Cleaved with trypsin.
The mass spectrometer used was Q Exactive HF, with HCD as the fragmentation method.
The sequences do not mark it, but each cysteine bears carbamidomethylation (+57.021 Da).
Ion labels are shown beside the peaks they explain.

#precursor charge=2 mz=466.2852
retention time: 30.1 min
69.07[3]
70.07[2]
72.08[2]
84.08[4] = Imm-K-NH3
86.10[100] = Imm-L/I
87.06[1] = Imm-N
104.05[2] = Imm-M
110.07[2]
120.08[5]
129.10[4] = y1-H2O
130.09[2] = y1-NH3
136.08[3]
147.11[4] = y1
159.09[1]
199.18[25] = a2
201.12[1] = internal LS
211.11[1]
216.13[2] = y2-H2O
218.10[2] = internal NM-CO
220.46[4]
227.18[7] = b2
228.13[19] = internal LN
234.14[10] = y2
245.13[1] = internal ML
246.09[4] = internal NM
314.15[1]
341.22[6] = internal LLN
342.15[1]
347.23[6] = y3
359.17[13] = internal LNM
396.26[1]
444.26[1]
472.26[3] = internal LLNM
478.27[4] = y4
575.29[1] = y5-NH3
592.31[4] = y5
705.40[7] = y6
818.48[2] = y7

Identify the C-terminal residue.
K = lysine.

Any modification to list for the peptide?
None.

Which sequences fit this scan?
ILLNMLSK (confidence 0.99)

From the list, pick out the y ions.
y1, y2, y3, y4, y5, y6 and y7.

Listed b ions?
b2.

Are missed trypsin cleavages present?
There are none.

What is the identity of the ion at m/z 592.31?
That's y5 at m/z 592.31, in other words the last 5 residues (NMLSK), charge 1+.